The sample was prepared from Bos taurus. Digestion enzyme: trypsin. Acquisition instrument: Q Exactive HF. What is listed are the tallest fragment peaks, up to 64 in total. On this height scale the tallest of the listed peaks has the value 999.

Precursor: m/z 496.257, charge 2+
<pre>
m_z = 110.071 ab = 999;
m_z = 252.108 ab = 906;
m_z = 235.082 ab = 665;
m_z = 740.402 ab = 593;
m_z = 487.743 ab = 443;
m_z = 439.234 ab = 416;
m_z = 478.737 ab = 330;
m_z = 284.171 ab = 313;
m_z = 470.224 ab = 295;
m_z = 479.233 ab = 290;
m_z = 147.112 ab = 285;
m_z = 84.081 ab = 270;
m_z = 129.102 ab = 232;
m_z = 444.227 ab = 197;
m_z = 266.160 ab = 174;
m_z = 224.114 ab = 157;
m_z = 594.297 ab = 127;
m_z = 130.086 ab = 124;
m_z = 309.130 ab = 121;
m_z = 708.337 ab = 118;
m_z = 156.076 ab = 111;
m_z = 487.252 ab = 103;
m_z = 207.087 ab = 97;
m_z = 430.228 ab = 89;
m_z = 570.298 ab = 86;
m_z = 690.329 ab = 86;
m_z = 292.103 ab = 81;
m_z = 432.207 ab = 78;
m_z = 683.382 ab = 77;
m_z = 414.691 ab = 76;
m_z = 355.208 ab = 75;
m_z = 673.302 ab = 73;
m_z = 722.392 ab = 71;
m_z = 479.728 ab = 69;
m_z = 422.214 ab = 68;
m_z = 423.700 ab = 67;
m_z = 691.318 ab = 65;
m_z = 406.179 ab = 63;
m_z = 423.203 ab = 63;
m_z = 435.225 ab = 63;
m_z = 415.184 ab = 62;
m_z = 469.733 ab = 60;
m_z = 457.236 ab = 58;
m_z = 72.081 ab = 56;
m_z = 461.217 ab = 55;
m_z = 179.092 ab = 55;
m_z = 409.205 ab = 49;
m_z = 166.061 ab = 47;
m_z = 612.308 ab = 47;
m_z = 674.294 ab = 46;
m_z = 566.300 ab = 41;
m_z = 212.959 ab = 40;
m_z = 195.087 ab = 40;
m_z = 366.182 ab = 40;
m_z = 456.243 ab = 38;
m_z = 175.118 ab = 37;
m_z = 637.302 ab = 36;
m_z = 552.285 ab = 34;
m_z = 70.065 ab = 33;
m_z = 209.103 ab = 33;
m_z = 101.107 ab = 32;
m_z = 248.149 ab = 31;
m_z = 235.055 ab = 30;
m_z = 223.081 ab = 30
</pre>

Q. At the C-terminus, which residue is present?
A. Lysine [K].

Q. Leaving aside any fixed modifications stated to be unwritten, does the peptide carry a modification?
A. No, there is none to report.

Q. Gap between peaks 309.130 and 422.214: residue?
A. Observed 113.084, residue mass 113.084, matched to leucine or isoleucine (L/I).

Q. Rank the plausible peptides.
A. NHGINTAHK [99%]

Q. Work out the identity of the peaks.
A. 84.081 -> immonium K-NH3, 101.107 -> immonium K, 110.071 -> immonium H, 129.102 -> y1-H2O, 130.086 -> y1-NH3, 147.112 -> y1, 195.087 -> int HG, 209.103 -> int AH, 224.114 -> a2, 235.082 -> b2-NH3, 252.108 -> b2, 266.160 -> y2-H2O, 284.171 -> y2, 292.103 -> b3-NH3, 309.130 -> b3, 355.208 -> y3, 414.691 -> b8-NH3(2+), 422.214 -> b4, 423.203 -> b8(2+), 423.700 -> b8(2+) iso1, 430.228 -> y8-H2O(2+), 439.234 -> y8(2+), 487.252 -> prec-H2O(2+), 487.743 -> prec-NH3(2+), 552.285 -> y5-H2O, 570.298 -> y5, 637.302 -> b6, 683.382 -> y6, 690.329 -> b7-H2O, 691.318 -> b7-NH3, 708.337 -> b7, 722.392 -> y7-H2O, 740.402 -> y7

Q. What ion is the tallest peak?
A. Peak at m/z 110.071, assigned immonium H: the immonium ion of histidine.

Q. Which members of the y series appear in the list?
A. y1, y2, y3, y5, y6, y7 and y8.

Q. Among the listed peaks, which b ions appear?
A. b2, b3, b4, b6, b7 and b8.

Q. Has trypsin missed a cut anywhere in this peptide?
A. Missed cleavages: none.